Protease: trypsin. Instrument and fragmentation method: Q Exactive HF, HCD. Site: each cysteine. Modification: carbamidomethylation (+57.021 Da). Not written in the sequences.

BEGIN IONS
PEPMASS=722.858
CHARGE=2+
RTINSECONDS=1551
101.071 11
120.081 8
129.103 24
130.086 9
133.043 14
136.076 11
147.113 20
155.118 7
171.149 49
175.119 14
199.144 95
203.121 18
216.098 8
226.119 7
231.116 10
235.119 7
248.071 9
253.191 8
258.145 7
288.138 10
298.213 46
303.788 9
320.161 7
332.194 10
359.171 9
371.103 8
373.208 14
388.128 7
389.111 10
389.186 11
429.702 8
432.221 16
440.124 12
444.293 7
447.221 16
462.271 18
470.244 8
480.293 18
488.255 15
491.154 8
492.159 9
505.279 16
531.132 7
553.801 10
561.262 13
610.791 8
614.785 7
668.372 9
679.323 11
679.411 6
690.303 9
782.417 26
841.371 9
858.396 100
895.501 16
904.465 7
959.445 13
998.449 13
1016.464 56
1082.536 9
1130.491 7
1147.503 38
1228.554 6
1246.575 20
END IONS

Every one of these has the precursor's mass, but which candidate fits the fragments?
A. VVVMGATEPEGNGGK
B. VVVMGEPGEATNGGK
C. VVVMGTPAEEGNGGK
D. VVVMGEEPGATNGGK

Option: C; peptide: VVVMGTPAEEGNGGK.

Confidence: almost certain, 99%
Labelled peaks: 147.113 = y1, 432.221 = y5, 561.262 = y6, 690.303 = y7, 858.396 = y9, 429.702 = y9++, 959.445 = y10, 1016.464 = y11, 1147.503 = y12, 1246.575 = y13, 199.144 = b2, 298.213 = b3, 129.103 = y1-H2O, 130.086 = y1-NH3, 841.371 = y9-NH3, 998.449 = y11-H2O, 1130.491 = y12-NH3, 1228.554 = y13-H2O, 614.785 = y13-H2O++, 171.149 = a2, 203.121 = VM-CO internal, 231.116 = VM internal, 288.138 = VMG internal, 389.186 = VMGT internal